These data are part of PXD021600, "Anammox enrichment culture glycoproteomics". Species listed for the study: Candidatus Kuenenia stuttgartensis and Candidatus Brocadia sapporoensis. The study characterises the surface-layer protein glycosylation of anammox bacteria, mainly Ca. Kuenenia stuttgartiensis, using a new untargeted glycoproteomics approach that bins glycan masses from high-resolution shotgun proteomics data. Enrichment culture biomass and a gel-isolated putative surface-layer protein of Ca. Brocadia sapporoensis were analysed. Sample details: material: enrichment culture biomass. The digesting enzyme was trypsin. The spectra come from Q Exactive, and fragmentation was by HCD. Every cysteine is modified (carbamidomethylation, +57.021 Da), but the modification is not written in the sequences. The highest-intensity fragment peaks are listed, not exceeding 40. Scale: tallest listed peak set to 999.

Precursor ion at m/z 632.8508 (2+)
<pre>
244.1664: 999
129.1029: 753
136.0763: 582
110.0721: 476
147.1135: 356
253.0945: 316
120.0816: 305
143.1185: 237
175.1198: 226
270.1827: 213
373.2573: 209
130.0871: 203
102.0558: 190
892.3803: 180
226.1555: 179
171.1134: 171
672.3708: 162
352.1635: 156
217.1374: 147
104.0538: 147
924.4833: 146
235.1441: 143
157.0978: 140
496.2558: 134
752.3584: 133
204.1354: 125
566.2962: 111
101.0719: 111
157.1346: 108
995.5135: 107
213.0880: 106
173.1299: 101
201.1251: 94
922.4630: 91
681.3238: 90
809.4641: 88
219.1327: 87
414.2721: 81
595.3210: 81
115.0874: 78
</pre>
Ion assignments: 110.0721 -> Imm-H | 129.1029 -> a2+ | 130.0871 -> y1-NH3+ | 143.1185 -> internal GL-CO | 147.1135 -> y1+ | 157.0978 -> b2+ | 171.1134 -> internal GL | 213.0880 -> internal DP | 226.1555 -> y2-H2O+ | 244.1664 -> y2+ | 253.0945 -> internal HD | 270.1827 -> b3+ | 352.1635 -> internal VHD | 496.2558 -> y4+ | 595.3210 -> y5+ | 924.4833 -> y8+ | 995.5135 -> y9+
Candidate peptides: {"VGLADTLVHDPK": "firm, 99%"}
Theoretical neutral mass: 1263.6823 Da | Precursor error: +3.7 ppm | Share of listed intensity explained: 57% | Bonds covered: 7 of 11 | Measured neutral mass: 1263.687 Da | Residues whose order the peaks leave open: V1-G2, D5-L7, H9-D10